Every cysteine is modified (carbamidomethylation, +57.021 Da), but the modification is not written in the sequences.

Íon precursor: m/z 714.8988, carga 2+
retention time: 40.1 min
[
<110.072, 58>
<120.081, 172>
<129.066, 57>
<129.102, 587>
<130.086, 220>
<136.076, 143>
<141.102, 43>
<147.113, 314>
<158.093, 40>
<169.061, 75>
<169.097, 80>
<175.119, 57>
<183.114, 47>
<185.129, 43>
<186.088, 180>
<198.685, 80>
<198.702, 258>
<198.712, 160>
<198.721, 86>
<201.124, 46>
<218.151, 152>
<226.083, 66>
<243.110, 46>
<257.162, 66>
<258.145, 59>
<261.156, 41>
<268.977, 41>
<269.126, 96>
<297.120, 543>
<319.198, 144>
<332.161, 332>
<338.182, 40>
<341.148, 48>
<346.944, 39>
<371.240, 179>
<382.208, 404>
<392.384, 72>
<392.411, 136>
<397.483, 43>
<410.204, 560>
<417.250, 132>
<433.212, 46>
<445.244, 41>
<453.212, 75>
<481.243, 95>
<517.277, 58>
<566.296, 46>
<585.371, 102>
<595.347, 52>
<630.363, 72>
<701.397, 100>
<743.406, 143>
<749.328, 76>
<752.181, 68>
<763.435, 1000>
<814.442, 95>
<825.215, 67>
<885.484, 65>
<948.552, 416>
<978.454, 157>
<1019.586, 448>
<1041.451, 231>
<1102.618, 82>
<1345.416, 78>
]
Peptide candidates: {"[Gln->pyro-Glu]-QNALAGKPAYITAK": 0.99}
Mods: cyclisation to pyroglutamate on the N-terminus; Molecular formula: C65H105N17O19; Monoisotopic mass: 1427.7773 Da; Precursor error: +4.0 ppm; Intensity explained: 64%; Bond coverage: 10 of 13; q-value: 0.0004; Order not shown by the fragments: Q1-N2, G6-K7, Y10-I11
Fragment ions: 129.07 is internal-AG, 129.10 is y1-H2O, 130.09 is y1-NH3, 136.08 is Imm-Y, 141.10 is internal-PA-CO, 147.11 is y1, 158.09 is internal-NA-CO, 169.10 is internal-PA, 185.13 is internal-AL, 186.09 is internal-NA, 201.12 is y2-NH3, 218.15 is y2, 226.08 is b2, 257.16 is internal-AGK, 269.13 is a3, 297.12 is b3, 319.20 is y3, 332.16 is internal-PAY, 382.21 is b8(2+), 410.20 is b4, 445.24 is internal-PAYI, 481.24 is b5, 595.35 is y5, 763.44 is y7, 948.55 is y9, 1019.59 is y10

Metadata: Recorded for this sample: organism: Treponema phagedenis; material: cell pellet. Digestion: trypsin. The experiment used Q Exactive as its mass spectrometer.